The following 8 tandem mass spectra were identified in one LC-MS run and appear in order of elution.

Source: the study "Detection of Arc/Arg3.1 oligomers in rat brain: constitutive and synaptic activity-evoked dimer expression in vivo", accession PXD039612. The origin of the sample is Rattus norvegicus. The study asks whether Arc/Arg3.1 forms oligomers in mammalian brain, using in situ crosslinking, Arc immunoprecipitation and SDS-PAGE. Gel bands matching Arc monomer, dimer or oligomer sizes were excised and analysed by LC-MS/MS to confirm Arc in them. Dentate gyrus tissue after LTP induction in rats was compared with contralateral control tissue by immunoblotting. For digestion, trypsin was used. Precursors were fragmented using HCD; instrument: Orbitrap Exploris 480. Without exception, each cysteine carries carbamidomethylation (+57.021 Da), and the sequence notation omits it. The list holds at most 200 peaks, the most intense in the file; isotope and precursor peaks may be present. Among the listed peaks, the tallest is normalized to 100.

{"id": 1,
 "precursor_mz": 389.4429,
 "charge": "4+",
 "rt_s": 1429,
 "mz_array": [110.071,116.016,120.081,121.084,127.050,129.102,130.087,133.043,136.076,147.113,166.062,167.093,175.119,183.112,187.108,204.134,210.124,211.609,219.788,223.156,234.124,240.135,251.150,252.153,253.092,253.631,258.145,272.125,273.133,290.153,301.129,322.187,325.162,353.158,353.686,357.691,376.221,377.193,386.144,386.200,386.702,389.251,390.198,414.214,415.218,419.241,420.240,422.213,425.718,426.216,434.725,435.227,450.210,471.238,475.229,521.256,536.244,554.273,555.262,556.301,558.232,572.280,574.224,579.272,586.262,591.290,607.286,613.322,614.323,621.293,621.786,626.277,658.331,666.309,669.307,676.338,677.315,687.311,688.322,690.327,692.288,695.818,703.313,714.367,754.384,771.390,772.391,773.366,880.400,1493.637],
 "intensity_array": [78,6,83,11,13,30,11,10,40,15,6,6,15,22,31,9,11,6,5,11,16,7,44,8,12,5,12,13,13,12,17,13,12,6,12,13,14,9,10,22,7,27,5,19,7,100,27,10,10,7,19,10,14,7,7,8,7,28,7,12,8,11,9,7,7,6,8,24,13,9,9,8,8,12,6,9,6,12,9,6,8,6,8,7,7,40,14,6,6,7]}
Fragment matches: 175.119 y(1)+, 322.187 y(2)+, 419.241 y(3)+, 210.124 y(3)++, 556.301 y(4)+, 613.322 y(5)+, 714.367 y(6)+, 357.691 y(6)++, 771.390 y(7)+, 386.200 y(7)++, 434.725 y(8)++, 290.153 y(8)+++, 251.150 b(2)+, 414.214 b(3)+, 471.238 b(4)+, 572.280 b(5)+, 687.311 b(6)+, 377.193 y(7)-H2O++, 425.718 y(8)-H2O++, 554.273 b(5)-H2O+, 669.307 b(6)-H2O+, 223.156 a(2)+, 273.133 HY-CO internal, 301.129 HY internal, 353.158 GTGH internal, 450.210 PGTGH internal, 110.071 immonium H, 120.081 immonium F, 136.076 immonium Y, 121.084 immonium F 13C, 252.153 b(2)+ 13C, 386.702 y(7)++ 13C, 415.218 b(3)+ 13C, 426.216 y(8)-H2O++ 13C, 435.227 y(8)++ 13C, 614.323 y(5)+ 13C, 772.391 y(7)+ 13C
Peptide matches:
  LHYGTDPGTGHPFR: very high, 99%
Elemental formula: C70H99N21O20; Share of listed intensity explained: 58%; Bond coverage: 12 of 13; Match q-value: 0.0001; Neutral mass: 1553.742 Da

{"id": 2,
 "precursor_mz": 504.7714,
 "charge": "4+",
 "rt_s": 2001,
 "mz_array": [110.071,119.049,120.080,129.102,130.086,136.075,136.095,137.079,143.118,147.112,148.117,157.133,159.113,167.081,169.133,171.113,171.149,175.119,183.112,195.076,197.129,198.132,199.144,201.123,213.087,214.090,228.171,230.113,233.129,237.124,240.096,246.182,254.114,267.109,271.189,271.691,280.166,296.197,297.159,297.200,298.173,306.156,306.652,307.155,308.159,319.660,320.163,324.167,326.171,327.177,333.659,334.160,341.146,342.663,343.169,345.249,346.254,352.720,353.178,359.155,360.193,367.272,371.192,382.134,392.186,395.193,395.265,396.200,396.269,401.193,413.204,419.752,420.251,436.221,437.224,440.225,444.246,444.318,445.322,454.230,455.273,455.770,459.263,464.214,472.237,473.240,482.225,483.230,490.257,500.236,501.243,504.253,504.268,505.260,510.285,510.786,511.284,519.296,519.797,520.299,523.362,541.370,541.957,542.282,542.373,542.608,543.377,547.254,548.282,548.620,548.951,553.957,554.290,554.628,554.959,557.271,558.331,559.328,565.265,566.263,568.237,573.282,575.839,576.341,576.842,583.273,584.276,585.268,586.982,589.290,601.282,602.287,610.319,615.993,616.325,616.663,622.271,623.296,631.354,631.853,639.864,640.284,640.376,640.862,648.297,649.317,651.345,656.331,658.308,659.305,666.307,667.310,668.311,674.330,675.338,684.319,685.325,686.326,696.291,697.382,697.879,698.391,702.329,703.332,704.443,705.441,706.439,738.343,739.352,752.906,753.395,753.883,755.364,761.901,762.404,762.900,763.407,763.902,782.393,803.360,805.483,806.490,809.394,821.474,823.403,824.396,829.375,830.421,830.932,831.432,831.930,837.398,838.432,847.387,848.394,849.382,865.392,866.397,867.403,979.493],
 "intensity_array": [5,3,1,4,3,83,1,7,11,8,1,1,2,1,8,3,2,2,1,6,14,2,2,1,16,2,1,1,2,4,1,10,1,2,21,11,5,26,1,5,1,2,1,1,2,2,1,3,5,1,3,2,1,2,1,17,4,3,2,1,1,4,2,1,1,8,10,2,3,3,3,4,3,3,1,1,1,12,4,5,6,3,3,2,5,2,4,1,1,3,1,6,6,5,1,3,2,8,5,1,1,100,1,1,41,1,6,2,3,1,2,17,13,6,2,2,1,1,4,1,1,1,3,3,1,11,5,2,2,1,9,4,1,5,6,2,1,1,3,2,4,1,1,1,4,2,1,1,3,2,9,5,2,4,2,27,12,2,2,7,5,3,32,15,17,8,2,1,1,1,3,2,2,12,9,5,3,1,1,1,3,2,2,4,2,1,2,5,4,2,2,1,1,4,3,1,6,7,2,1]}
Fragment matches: 175.119 y(1)+, 419.752 y(7)++, 280.166 y(7)+++, 455.273 y(8)++, 519.296 y(9)++, 575.839 y(10)++, 639.864 y(11)++, 697.382 y(12)++, 761.901 y(13)++, 830.421 y(14)++, 553.957 y(14)+++, 586.982 y(15)+++, 615.993 y(16)+++, 171.113 b(2)+, 738.343 b(7)+, 866.397 b(8)+, 979.493 b(9)+, 136.095 y(2)-NH3++, 821.474 y(7)-NH3+, 510.285 y(9)-H2O++, 510.786 y(9)-NH3++, 631.354 y(11)-NH3++, 752.906 y(13)-H2O++, 753.395 y(13)-NH3++, 849.382 b(8)-NH3+, 143.118 a(2)+, 110.071 immonium H, 420.251 y(7)++ 13C, 511.284 y(9)-NH3++ 13C, 519.797 y(9)++ 13C, 520.299 y(9)++ 13C2, 554.290 y(14)+++ 13C, 554.628 y(14)+++ 13C2, 554.959 y(14)+++ 13C3, 576.341 y(10)++ 13C, 576.842 y(10)++ 13C2, 616.325 y(16)+++ 13C, 616.663 y(16)+++ 13C2, 631.853 y(11)-NH3++ 13C, 697.879 y(12)++ 13C, 739.352 b(7)+ 13C, 762.404 y(13)++ 13C, 762.900 y(13)++ 13C2, 763.407 y(13)++ 13C3, 867.403 b(8)+ 13C
Peptide matches:
  AVSVHEDQLQAPAERPLR: very high, 99%
Elemental formula: C86H142N28O28; Share of listed intensity explained: 19%; Bond coverage: 11 of 17; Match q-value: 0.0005; Neutral mass: 2015.056 Da

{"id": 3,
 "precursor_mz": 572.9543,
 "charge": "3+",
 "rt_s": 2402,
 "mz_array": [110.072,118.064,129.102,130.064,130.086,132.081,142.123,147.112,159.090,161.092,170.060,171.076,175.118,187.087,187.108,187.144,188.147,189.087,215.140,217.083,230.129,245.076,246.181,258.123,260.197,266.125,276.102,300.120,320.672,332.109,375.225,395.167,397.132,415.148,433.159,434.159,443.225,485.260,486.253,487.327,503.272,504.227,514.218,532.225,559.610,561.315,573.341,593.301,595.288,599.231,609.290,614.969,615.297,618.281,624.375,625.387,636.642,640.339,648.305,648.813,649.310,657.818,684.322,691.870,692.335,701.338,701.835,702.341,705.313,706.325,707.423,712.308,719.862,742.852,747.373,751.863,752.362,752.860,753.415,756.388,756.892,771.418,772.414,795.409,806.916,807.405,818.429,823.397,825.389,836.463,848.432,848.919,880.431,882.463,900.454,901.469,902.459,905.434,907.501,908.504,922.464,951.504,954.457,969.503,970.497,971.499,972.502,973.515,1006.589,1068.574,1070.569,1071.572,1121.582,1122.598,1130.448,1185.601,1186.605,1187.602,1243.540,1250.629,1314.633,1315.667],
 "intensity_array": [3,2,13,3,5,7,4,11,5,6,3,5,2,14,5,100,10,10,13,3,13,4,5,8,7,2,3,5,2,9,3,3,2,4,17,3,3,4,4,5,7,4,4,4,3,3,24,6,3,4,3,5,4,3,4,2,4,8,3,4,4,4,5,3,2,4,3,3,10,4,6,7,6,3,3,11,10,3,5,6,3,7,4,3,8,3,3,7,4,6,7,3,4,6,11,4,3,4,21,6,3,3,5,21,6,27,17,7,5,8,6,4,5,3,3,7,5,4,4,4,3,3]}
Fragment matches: 147.112 y(1)+, 260.197 y(2)+, 187.144 y(3)++, 487.327 y(4)+, 771.418 y(6)+, 900.454 y(7)+, 971.499 y(8)+, 486.253 y(8)++, 1070.569 y(9)+, 1185.601 y(10)+, 593.301 y(10)++, 1314.633 y(11)+, 657.818 y(11)++, 701.338 y(12)++, 751.863 y(13)++, 215.140 b(2)+, 129.102 y(1)-H2O+, 130.086 y(1)-NH3+, 707.423 y(6)-CH4SO+, 836.463 y(7)-CH4SO+, 907.501 y(8)-CH4SO+, 648.813 y(11)-H2O++, 649.310 y(11)-NH3++, 692.335 y(12)-H2O++, 719.862 y(13)-CH4SO++, 742.852 y(13)-H2O++, 332.109 SED internal, 433.159 TSED internal, 110.072 immonium H, 434.159 TSED internal 13C, 701.835 y(12)++ 13C, 702.341 y(12)++ 13C2, 752.362 y(13)++ 13C, 752.860 y(13)++ 13C2, 908.504 y(8)-CH4SO+ 13C, 972.502 y(8)+ 13C, 1071.572 y(9)+ 13C, 1186.605 y(10)+ 13C, 1187.602 y(10)+ 13C2
Peptide matches:
  TITSEDVAEM[Oxidation]HNILK: very high, 99%
Elemental formula: C72H121N19O27S; Share of listed intensity explained: 48%; Bond coverage: 12 of 14; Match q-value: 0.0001; Neutral mass: 1715.841 Da

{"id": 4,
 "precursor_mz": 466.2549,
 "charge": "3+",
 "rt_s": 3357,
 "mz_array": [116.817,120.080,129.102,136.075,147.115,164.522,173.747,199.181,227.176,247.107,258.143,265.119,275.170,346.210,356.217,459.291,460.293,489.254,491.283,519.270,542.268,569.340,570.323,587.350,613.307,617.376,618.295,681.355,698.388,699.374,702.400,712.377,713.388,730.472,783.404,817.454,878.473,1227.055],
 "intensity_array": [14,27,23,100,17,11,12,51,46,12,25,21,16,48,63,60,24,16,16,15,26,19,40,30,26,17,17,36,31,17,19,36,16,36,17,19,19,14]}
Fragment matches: 147.115 y(1)+, 275.170 y(2)+, 346.210 y(3)+, 459.291 y(4)+, 587.350 y(5)+, 878.473 y(7)+, 227.176 b(2)+, 356.217 b(3)+, 129.102 y(1)-H2O+, 258.143 y(2)-NH3+, 570.323 y(5)-NH3+, 698.388 y(6)-NH3+, 199.181 a(2)+, 136.075 immonium Y, 460.293 y(4)+ 13C
Peptide matches:
  LIEYYQQLAQK: very high, 99%
Elemental formula: C65H101N15O19; Share of listed intensity explained: 56%; Bond coverage: 8 of 10; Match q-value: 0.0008; From protein: Dynactin subunit 4 (Dctn4, Q9QUR2); Neutral mass: 1395.743 Da

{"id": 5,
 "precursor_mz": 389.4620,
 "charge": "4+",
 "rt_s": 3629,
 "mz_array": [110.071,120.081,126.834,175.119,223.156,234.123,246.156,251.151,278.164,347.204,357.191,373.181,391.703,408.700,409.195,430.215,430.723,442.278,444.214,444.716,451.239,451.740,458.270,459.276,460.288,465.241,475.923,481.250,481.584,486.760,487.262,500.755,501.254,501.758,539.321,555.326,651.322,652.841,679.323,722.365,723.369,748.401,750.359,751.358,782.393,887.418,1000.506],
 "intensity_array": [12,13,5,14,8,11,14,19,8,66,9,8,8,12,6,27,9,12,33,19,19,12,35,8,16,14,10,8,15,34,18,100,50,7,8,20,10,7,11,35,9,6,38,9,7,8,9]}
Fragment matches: 175.119 y(1)+, 887.418 y(7)+, 444.214 y(7)++, 1000.506 y(8)+, 500.755 y(8)++, 555.326 b(5)+, 278.164 b(5)++, 444.716 y(7)++ 13C, 501.254 y(8)++ 13C, 501.758 y(8)++ 13C2
Peptide matches:
  RTPTVLYYEGISR: high, 85%
  anything else: very low, 15%
Elemental formula: C70H111N19O21; Share of listed intensity explained: 32%; Bond coverage: 3 of 12; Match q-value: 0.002; From protein: Adenylate cyclase type 10 (Adcy10, Q9Z286); Neutral mass: 1553.819 Da

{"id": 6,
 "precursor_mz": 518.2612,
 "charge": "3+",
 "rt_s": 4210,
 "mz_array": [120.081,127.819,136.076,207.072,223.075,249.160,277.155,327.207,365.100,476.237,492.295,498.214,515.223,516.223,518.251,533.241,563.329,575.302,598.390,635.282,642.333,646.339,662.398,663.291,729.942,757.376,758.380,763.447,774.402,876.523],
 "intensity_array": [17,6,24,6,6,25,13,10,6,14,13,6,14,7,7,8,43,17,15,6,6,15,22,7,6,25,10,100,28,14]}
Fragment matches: 476.237 y(4)+, 575.302 y(5)+, 646.339 y(6)+, 774.402 y(7)+, 533.241 b(5)+, 757.376 y(7)-NH3+, 120.081 immonium F, 758.380 y(7)-NH3+ 13C
Peptide matches:
  QAVSM[Oxidation]FVQAVEEAK: high, 90%
Elemental formula: C67H109N17O23S; Share of listed intensity explained: 27%; Bond coverage: 5 of 13; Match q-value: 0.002; From protein: Alpha-aminoadipic semialdehyde dehydrogenase (Aldh7a1, Q64057); Neutral mass: 1551.762 Da

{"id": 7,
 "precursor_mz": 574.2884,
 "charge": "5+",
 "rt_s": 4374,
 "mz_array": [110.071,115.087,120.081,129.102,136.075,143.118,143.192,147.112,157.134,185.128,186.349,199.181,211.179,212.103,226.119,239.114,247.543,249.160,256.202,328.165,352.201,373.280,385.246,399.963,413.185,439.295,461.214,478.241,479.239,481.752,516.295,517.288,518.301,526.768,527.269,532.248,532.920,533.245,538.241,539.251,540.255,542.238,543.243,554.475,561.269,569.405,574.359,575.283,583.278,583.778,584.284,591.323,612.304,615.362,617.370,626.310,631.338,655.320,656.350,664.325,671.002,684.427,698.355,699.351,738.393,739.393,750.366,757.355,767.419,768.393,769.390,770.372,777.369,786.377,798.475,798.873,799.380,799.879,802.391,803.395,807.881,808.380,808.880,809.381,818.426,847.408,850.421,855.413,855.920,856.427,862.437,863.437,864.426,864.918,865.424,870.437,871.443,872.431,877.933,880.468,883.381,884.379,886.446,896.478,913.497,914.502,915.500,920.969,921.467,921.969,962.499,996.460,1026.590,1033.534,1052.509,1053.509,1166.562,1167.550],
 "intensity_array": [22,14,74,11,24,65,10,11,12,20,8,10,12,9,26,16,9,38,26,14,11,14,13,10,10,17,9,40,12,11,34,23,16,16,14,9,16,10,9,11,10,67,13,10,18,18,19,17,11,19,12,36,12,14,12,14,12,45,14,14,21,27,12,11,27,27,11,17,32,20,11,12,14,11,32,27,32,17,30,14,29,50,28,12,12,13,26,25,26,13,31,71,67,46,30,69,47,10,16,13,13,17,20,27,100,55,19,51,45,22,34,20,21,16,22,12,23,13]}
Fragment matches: 542.238 y(4)+, 655.320 y(5)+, 328.165 y(5)++, 802.391 y(6)+, 757.355 b(12)++, 807.881 b(13)++, 864.426 b(14)++, 920.969 b(15)++, 1033.534 b(17)++, 478.241 y(4)-CH4SO+, 591.323 y(5)-CH4SO+, 738.393 y(6)-CH4SO+, 798.873 b(13)-H2O++, 799.380 b(13)-NH3++, 855.413 b(14)-H2O++, 110.071 immonium H, 120.081 immonium F, 136.075 immonium Y, 479.239 y(4)-CH4SO+ 13C, 543.243 y(4)+ 13C, 799.879 b(13)-NH3++ 13C, 803.395 y(6)+ 13C, 808.380 b(13)++ 13C, 808.880 b(13)++ 13C2, 809.381 b(13)++ 13C3, 855.920 b(14)-H2O++ 13C, 856.427 b(14)-H2O++ 13C2, 921.467 b(15)++ 13C, 921.969 b(15)++ 13C2
Peptide matches:
  KYHQFIVECHGNTLLPQFLGM[Oxidation]YR: high, 90%
Elemental formula: C131H195N35O34S2; Share of listed intensity explained: 33%; Bond coverage: 7 of 22; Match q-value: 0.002; From protein: Phosphatidylinositol 5-phosphate 4-kinase type-2 beta (Pip4k2b, O88377); Neutral mass: 2866.406 Da

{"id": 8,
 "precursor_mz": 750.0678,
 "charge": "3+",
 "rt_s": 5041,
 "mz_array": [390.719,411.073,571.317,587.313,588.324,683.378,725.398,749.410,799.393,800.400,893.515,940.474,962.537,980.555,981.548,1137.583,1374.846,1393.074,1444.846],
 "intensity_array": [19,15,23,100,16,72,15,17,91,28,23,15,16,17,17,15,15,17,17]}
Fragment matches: 587.313 y(5)+, 799.393 y(7)+, 683.378 b(6)+, 390.719 b(7)++, 893.515 b(8)+, 980.555 b(9)+, 725.398 b(13)++, 962.537 b(9)-H2O+, 800.400 y(7)+ 13C
Peptide matches:
  RLEGLNPLSLENLPDPEVSR: high, 90%
Elemental formula: C97H162N28O33; Share of listed intensity explained: 69%; Bond coverage: 6 of 19; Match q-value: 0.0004; From protein: Coiled-coil domain-containing protein 86 (Ccdc86, Q5XIB5); Neutral mass: 2247.182 Da